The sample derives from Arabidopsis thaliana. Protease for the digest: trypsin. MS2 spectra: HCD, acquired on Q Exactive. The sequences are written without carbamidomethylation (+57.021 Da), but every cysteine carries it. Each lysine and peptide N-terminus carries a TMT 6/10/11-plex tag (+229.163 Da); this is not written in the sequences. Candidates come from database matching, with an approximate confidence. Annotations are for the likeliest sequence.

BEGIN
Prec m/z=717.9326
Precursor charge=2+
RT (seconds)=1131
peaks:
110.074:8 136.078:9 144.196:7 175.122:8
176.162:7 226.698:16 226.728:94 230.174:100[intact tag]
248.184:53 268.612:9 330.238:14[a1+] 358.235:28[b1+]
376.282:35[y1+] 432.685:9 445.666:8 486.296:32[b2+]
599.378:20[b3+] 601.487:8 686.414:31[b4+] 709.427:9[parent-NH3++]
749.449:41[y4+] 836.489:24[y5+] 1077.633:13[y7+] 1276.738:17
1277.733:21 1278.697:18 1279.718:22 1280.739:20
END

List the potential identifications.
QQLSPEFK, probability 99%

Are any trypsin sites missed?
The peptide contains none.